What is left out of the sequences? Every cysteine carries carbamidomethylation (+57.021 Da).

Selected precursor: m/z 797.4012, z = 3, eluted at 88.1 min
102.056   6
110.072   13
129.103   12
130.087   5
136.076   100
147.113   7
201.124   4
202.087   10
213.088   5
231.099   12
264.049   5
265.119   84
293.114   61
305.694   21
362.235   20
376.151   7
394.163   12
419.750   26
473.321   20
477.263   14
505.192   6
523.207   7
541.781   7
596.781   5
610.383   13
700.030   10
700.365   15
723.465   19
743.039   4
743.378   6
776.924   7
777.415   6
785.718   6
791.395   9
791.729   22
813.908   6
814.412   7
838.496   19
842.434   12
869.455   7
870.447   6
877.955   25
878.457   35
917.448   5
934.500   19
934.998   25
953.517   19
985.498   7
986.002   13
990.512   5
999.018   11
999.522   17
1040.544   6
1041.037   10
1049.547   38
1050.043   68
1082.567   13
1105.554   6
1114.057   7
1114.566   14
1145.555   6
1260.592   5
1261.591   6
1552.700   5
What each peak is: immonium E at 102.06, immonium H at 110.07, y1-H2O at 129.10, y1-NH3 at 130.09, immonium Y at 136.08, y1 at 147.11, ET-H2O internal at 213.09, ET internal at 231.10, a2 at 265.12, b2 at 293.11, y5^2 at 305.69, y6^2 at 362.24, b3-H2O at 376.15, b3 at 394.16, y7^2 at 419.75, y4 at 473.32, y8^2 at 477.26, b4-H2O at 505.19, b4 at 523.21, y9^2 at 541.78, y5 at 610.38, y18^3 at 700.03, y18^3 iso1 at 700.37, y6 at 723.47, y13^2 at 776.92, p-H2O^3 at 791.40, p-NH3^3 at 791.73, y7 at 838.50, y14^2 at 842.43, y15-NH3^2 at 869.46, y15^2 at 877.96, y15^2 iso1 at 878.46, y16^2 at 934.50, y16^2 iso1 at 935.00, y8 at 953.52, y17-NH3^2 at 990.51, y17^2 at 999.02, y17^2 iso1 at 999.52, y18-H2O^2 at 1040.54, y18-NH3^2 at 1041.04, y18^2 at 1049.55, y18^2 iso1 at 1050.04, y9 at 1082.57, y19-NH3^2 at 1105.55, y19^2 at 1114.06, y19^2 iso1 at 1114.57, b13 at 1552.70
Sequences that fit:
- YETELAMRQSVEN(deam)DIHGLRK | 0.99
Modified residues: deamidation on N13
Calculated monoisotopic mass: 2389.1696 Da
Explained intensity: 89%
Bond coverage: 14 of 19
From protein: Keratin, type I cytoskeletal 18 (KRT18, P05783)
Taxon: Homo sapiens
Precursor neutral mass: 2389.182 Da
Residues the ladder does not order: R8-V11, G17-R19

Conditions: The sample was obtained from Homo sapiens. Experimental condition: method: Q Exactive, LC-MS/MS. Digestion was done with trypsin. MS2 fragmentation method: HCD.